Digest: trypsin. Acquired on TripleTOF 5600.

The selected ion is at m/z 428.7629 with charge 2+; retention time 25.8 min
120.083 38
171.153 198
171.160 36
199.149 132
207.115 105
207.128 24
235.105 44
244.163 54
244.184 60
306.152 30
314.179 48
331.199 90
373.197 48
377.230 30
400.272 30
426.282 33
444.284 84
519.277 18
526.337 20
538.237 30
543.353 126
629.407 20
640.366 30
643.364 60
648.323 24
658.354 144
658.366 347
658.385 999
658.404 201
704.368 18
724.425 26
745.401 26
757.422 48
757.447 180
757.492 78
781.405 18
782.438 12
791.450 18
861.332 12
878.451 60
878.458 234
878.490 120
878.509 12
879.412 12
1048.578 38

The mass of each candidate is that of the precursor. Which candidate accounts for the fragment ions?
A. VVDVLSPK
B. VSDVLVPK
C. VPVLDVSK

A, that is, VVDVLSPK. Matched ions (b and y): 9 for A, 2 for B and 1 for C.

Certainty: 99%
Annotation:
171.153  a2
199.149  b2
244.163  y2
314.179  b3
331.199  y3
426.282  y4-H2O
444.284  y4
526.337  b5
543.353  y5
640.366  y6-H2O
658.385  y6
757.447  y7